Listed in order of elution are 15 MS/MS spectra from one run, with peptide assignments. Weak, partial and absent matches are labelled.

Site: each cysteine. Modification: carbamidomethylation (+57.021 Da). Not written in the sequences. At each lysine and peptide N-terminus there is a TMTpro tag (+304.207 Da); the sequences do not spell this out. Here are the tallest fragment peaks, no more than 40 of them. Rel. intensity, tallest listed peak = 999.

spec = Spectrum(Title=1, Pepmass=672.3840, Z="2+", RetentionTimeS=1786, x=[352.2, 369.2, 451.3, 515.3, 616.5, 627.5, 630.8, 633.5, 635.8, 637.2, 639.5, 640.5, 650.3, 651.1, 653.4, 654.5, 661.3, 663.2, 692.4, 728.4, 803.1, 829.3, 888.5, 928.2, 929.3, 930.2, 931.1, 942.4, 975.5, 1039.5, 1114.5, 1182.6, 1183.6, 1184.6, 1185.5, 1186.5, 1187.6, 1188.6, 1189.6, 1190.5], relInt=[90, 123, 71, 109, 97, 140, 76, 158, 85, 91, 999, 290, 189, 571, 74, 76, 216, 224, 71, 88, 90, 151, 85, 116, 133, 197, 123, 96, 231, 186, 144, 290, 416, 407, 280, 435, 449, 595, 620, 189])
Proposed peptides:
1. PITTGNSPPR (prob. 90%)
Peak assignments: 975.5 = b7, 663.2 = precursor-H2O++, 829.3 = y8, 627.5 = y6, 369.2 = y3, 515.3 = b2, 616.5 = b3, 942.4 = y9, 352.2 = y3-NH3, 728.4 = y7, 888.5 = b6

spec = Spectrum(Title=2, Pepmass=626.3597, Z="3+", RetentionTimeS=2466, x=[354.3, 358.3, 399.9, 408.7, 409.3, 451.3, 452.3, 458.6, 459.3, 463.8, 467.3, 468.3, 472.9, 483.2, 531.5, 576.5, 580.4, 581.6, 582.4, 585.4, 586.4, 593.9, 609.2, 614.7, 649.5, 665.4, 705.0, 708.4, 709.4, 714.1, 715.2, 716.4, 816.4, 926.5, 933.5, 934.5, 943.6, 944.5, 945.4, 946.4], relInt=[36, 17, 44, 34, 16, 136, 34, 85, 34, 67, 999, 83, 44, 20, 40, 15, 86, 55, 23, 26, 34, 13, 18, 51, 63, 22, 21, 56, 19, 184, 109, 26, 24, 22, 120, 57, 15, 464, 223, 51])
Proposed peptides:
1. PALETQPQQEK (prob. 99%)
Peak assignments: 467.3 = y5++, 944.5 = b6, 945.4 = b6 M+1, 714.1 = b10++, 451.3 = y1, 933.5 = y5, 580.4 = y2, 458.6 = y5-H2O++ or y5-NH3++, 463.8 = b6-H2O++, 649.5 = b9++, 934.5 = y5 M+1, 708.4 = y3, 472.9 = b6++, 531.5 = y6++, 586.4 = b3, 452.3 = y1 M+1, 408.7 = b5++, 585.4 = b8++, 816.4 = b5, 926.5 = b6-H2O, 709.4 = y3 M+1

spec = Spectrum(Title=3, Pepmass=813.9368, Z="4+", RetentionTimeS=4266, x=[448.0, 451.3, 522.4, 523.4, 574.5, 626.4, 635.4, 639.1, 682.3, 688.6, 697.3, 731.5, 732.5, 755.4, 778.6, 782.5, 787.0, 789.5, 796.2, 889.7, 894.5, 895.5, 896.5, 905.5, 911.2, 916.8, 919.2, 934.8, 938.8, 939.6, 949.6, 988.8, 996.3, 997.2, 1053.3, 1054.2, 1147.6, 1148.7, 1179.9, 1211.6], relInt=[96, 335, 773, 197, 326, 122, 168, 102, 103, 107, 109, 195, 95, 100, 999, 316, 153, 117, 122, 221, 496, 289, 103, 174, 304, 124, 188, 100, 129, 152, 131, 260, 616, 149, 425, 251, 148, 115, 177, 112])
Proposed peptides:
1. VQAQYPGVCINNEVVEPSAEQIAK as its M+1 isotope (prob. 85%)
Peak assignments: 522.4 = y2, 894.5 = b5, 1053.3 = y16++ or b16++, 451.3 = y1, 574.5 = y8++ or b8++, 895.5 = b5 M+1, 988.8 = b15++, 889.7 = b13++, 523.4 = y2 M+1, 731.5 = b4, 1179.9 = y19++, 635.4 = y3, 1147.6 = y8 or b8, 938.8 = b14++, 916.8 = y14++, 688.6 = y10++, 639.1 = y9++, 732.5 = b4 M+1

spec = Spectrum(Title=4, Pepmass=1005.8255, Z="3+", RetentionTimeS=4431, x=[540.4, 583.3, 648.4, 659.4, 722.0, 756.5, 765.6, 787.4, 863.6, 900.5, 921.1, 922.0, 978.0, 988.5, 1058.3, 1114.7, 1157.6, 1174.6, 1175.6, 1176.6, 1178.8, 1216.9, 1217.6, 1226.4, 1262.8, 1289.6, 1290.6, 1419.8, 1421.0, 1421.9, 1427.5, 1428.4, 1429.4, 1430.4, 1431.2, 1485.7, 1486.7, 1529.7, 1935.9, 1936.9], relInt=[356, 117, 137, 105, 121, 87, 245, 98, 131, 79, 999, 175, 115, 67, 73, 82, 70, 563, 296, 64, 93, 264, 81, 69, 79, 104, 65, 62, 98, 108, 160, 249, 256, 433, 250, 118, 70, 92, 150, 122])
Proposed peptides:
1. YDRPQDSEFSPVDNCLQSVLGQR as its M+1 isotope (prob. 99%)
Peak assignments: 921.1 = b13++, 1174.6 = y10, 540.4 = b6++, 1175.6 = y10 M+1, 1216.9 = y21++, 765.6 = b10++, 1935.9 = y17, 648.4 = b8++, 863.6 = b12++, 722.0 = b9++, 1485.7 = y13, 583.3 = b2, 978.0 = b14++, 659.4 = y6, 1289.6 = y11, 1421.0 = b22++, 787.4 = y7, 1178.8 = b17++, 1529.7 = b10, 756.5 = b10-H2O++, 1114.7 = b16++, 900.5 = y8, 1262.8 = b19-H2O++, 1058.3 = b15++, 1486.7 = y13 M+1, 1157.6 = y10-NH3, 1290.6 = y11 M+1

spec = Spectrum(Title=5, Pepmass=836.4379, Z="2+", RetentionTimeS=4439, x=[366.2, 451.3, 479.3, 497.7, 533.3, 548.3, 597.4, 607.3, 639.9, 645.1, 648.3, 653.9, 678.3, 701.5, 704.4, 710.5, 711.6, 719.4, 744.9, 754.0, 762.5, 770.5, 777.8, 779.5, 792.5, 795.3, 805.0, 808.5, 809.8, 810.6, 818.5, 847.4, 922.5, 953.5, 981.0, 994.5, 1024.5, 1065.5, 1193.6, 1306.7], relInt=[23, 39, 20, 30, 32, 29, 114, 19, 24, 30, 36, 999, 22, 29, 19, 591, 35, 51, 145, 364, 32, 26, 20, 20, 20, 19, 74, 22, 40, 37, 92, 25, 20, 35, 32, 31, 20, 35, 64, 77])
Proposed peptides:
1. GNTAAQM(+15.99)AQILSF (prob. 90%)
Peak assignments: 1306.7 = b10, 1193.6 = b9, 719.4 = b5, 648.3 = b4, 953.5 = y8, 1065.5 = b8, 994.5 = b7, 701.5 = b5-H2O, 847.4 = b6, 366.2 = y3, 678.3 = y6, 808.5 = y7-NH3, 1024.5 = y9, 479.3 = y4, 607.3 = y5

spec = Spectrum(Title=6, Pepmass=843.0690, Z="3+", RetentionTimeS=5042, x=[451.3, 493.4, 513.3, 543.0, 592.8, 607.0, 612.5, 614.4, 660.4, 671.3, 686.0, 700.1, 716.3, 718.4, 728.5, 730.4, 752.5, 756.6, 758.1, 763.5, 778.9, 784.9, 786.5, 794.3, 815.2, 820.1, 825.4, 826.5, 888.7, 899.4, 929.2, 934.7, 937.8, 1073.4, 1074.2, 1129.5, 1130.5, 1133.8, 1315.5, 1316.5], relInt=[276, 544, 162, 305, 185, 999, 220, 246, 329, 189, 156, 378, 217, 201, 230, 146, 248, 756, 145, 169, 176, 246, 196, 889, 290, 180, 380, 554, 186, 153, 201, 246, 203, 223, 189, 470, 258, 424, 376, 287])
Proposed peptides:
1. AHFPLDVQWN(+0.98)DLDYMDSR (prob. 85%)
Peak assignments: 607.0 = b8++, 493.4 = b6++, 1129.5 = y9, 1133.8 = b16++, 700.1 = b9++, 1315.5 = y10, 660.4 = b3, 543.0 = b7++, 815.2 = b11++, 1316.5 = y10 M+1, 1130.5 = y9 M+1, 934.7 = y15++, 929.2 = b13++, 786.5 = y6, 671.3 = y5, 513.3 = b2, 899.4 = y7

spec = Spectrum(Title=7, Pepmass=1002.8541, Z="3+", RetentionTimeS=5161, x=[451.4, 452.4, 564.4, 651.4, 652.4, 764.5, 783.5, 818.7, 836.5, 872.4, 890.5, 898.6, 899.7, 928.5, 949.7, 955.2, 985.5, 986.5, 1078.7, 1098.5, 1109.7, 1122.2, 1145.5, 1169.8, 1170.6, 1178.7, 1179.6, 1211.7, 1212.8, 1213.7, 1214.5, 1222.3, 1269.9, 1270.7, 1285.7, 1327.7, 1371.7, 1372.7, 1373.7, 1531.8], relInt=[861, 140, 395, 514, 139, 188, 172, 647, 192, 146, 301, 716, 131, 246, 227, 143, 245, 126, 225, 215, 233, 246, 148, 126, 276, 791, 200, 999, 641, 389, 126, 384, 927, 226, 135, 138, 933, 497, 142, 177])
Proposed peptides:
1. ETTFN(+0.98)SLLCPSGGEVSEELSLK (prob. 95%)
Peak assignments: 1211.7 = b8, 1371.7 = b9, 1269.9 = b21-H2O++, 451.4 = y1, 1178.7 = b19++, 898.6 = y14++, 818.7 = y13++, 1212.8 = b8 M+1, 651.4 = y3, 1372.7 = b9 M+1, 564.4 = y2, 1222.3 = b20++, 1122.2 = b18++, 985.5 = b6, 1109.7 = y7, 949.7 = b15++, 1098.5 = b7, 764.5 = y4, 783.5 = b4, 955.2 = y15++, 452.4 = y1 M+1, 652.4 = y3 M+1, 1169.8 = b19-H2O++, 986.5 = b6 M+1

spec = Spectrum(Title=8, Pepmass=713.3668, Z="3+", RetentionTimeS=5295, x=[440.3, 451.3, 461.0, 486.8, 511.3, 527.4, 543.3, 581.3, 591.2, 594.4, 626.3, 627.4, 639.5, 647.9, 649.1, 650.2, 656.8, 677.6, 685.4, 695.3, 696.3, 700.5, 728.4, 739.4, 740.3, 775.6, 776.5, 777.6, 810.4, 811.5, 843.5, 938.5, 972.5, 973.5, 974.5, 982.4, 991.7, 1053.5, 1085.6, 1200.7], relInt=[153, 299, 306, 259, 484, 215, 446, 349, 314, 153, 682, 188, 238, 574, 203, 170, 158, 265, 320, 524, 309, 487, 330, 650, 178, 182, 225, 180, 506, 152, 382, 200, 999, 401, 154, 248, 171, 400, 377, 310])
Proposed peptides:
1. YLFDEIDQALDAQHR (prob. 99%)
Peak assignments: 972.5 = b5, 626.3 = y5, 739.4 = y6, 810.4 = y7, 700.5 = a3 or b9++, 511.3 = y4, 973.5 = b5 M+1, 1053.5 = y9, 843.5 = b4, 1085.6 = b6, 581.3 = b2, 728.4 = b3, 1200.7 = b7, 486.8 = b5++, 982.4 = b14++, 639.5 = y11-H2O++, 527.4 = y9++, 938.5 = y8, 627.4 = y5 M+1, 740.3 = y6 M+1, 440.3 = y3, 811.5 = y7 M+1

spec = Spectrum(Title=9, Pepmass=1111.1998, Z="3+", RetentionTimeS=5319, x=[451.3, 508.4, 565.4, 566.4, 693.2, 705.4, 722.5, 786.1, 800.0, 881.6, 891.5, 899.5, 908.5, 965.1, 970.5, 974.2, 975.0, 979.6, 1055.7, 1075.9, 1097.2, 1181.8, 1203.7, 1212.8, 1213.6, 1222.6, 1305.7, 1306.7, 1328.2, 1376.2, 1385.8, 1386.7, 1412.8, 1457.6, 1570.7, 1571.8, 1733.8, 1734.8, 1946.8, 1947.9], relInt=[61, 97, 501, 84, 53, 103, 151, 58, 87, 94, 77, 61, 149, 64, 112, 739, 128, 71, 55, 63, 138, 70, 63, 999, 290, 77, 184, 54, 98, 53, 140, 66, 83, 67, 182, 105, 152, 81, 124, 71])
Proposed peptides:
1. GMDSGFAGGEDEIYNVYDQAWR(+0.98)GGK (prob. 90%)
Peak assignments: 1212.8 = b20++, 974.2 = b16++, 565.4 = y3, 1305.7 = b21++, 1570.7 = b13, 1733.8 = b14, 722.5 = y4, 908.5 = y5, 1385.8 = y9, 1946.8 = b16, 970.5 = b7, 1571.8 = b13 M+1, 705.4 = y4-NH3, 508.4 = y2, 881.6 = y12++, 800.0 = y11++, 566.4 = y3 M+1, 1412.8 = b23++, 1734.8 = b14 M+1, 1222.6 = y8, 891.5 = y5-NH3, 1947.9 = b16 M+1, 979.6 = y6, 1181.8 = y18++, 1457.6 = b12, 1386.7 = y9 M+1, 965.1 = b16-H2O++, 1203.7 = b20-H2O++, 451.3 = y1, 899.5 = b6, 786.1 = b13++, 1055.7 = b17++, 693.2 = y9++

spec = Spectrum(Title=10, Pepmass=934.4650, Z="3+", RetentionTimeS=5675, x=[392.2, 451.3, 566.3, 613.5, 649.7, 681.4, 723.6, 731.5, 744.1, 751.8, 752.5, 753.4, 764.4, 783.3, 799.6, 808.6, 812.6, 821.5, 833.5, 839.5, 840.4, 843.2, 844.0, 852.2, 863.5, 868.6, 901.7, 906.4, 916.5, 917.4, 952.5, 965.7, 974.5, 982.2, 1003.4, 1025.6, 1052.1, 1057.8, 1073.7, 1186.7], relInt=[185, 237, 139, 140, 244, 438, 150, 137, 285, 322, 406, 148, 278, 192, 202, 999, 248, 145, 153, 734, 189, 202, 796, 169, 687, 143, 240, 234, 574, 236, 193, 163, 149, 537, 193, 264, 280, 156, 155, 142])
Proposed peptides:
1. SPPLIGSES(+79.97)AYESFLSADDK (prob. 40%)
2. SPPLIGS(+79.97)ESAYESFLSADDK (prob. 40%)
3. S(+79.97)PPLIGSESAYESFLSADDK (prob. 10%)
The peaks do not settle the modification site.
Peak assignments, assuming the first: 808.6 = b12++, 839.5 = y5, 916.5 = b14-H2O++, 982.2 = b15++, 681.4 = y3, 752.5 = y4, 744.1 = b11++, 1052.1 = y16++ or b17-H2O++, 1025.6 = b16++, 812.6 = b5, 451.3 = y1, 799.6 = b12-H2O++, 952.5 = y6, 840.4 = y5 M+1, 392.2 = b1, 852.2 = b13++, 753.4 = y4 M+1, 821.5 = y5-H2O, 1186.7 = y8, 613.5 = b10-H3PO4++, 566.3 = y2

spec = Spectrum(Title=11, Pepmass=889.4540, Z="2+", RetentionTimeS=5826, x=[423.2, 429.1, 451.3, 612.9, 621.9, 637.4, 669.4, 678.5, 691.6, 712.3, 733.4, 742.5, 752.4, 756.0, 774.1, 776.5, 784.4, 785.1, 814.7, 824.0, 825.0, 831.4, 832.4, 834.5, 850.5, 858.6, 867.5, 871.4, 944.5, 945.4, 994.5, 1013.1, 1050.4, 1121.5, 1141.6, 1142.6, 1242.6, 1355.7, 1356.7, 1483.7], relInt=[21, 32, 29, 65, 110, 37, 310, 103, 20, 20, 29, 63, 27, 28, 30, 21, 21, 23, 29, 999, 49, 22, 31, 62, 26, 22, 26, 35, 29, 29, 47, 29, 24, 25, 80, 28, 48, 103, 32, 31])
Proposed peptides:
1. SIEEACFTLQYL (prob. 90%)
Peak assignments: 1355.7 = b9, 1141.6 = b7, 834.5 = b5, 1242.6 = b8, 994.5 = b6, 637.4 = y5, 1356.7 = b9 M+1, 1483.7 = b10, 944.5 = y7, 1142.6 = b7 M+1, 784.4 = y6, 423.2 = y3

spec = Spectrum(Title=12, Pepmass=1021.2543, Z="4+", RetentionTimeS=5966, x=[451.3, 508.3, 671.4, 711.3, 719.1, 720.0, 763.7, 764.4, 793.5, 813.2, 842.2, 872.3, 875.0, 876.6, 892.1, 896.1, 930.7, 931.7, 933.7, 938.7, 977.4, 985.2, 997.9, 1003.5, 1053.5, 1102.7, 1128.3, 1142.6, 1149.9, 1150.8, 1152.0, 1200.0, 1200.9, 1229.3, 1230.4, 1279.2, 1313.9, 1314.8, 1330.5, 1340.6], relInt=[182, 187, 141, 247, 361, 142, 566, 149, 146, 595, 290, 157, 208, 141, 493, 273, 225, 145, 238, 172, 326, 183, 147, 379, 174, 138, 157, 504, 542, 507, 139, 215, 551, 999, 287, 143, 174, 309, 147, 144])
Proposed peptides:
1. M(+15.99)NDDGTVQSSVAVGTPDYISPEILQAMEDGMGK as its M+2 isotope (prob. 85%)
Peak assignments: 1149.9 = y18++, 1142.6 = y8, 892.1 = b15++, 1200.0 = y19++, 508.3 = y2, 451.3 = y1, 1053.5 = b7, 1313.9 = y22++, 997.9 = b17++, 793.5 = y5-H2O

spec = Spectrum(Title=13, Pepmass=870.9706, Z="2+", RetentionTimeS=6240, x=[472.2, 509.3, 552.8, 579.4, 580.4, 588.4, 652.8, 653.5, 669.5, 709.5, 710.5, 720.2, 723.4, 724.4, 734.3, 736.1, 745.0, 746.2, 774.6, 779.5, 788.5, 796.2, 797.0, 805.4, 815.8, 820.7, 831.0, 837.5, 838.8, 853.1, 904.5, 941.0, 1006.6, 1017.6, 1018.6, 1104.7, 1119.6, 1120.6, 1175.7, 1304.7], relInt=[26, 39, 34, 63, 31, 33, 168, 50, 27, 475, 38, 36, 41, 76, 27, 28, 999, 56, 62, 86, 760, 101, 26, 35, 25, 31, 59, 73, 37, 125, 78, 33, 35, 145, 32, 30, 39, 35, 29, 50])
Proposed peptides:
1. DGVSAAVISAELASF (prob. 90%)
Peak assignments: 1017.6 = b8, 904.5 = b7, 724.4 = y7, 837.5 = y8, 1304.7 = b11, 805.4 = b6, 1018.6 = b8 M+1, 1104.7 = b9, 1175.7 = b10, 734.3 = b5

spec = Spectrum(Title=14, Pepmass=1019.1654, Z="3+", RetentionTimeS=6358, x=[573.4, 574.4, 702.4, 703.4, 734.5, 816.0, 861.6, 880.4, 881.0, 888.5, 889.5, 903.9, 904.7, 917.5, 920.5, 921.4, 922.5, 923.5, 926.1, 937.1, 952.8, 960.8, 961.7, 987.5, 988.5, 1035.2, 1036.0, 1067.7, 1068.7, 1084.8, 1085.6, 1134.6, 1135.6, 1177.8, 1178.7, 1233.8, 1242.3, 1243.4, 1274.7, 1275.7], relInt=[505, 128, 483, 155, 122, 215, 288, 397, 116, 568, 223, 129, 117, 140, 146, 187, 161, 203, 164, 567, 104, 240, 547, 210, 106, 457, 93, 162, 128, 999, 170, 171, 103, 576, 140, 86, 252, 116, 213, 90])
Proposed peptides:
1. GVDINNEDIADNFEAFVWEPAMVR (prob. 90%)
Peak assignments: 1084.8 = b17++, 1177.8 = b18++, 888.5 = y7, 961.7 = b15++, 573.4 = y5, 702.4 = y6, 1035.2 = b16++, 861.6 = b13++, 1242.3 = b19++, 889.5 = y7 M+1, 1274.7 = b9, 987.5 = y8, 1134.6 = y9, 926.1 = b14++, 703.4 = y6 M+1, 574.4 = y5 M+1, 988.5 = y8 M+1, 1135.6 = y9 M+1, 1275.7 = b9 M+1

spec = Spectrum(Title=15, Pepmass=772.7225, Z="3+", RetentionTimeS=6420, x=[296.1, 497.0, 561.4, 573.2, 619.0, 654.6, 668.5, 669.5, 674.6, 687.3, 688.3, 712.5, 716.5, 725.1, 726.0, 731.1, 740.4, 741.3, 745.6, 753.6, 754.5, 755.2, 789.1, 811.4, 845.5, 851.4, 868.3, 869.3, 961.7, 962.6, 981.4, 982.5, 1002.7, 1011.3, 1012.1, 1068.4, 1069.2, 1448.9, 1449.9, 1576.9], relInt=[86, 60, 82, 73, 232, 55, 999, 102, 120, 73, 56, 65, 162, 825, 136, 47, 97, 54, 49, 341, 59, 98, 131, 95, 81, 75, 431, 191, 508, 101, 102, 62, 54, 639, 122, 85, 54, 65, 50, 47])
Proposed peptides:
1. QALVEFEDVLGACNAVNY (prob. 90%)
Peak assignments: 668.5 = b9++, 725.1 = b10++, 1011.3 = b16++, 961.7 = b15++, 868.3 = y8, 753.6 = b11++, 619.0 = b8++, 869.3 = y8 M+1, 716.5 = b4, 789.1 = b12++, 981.4 = y9, 740.4 = y6, 811.4 = y7, 296.1 = y2, 1068.4 = b17++, 561.4 = b7++, 845.5 = b5, 851.4 = y8-NH3, 1448.9 = b10, 982.5 = y9 M+1, 497.0 = b6++, 741.3 = y6 M+1, 1449.9 = b10 M+1, 1576.9 = b12

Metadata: Origin (species): Homo sapiens. Sample conditions: material: retina (macular punch inferior to fovea); mixed in multiplex: post-mortem interval 12 h and 18 h, 7 donors; fraction: high pH fraction 23% acetonitrile. Protease: trypsin. Spectra were acquired by CID fragmentation; the instrument was Orbitrap Eclipse. Fragment m/z values are accurate only to about 0.5.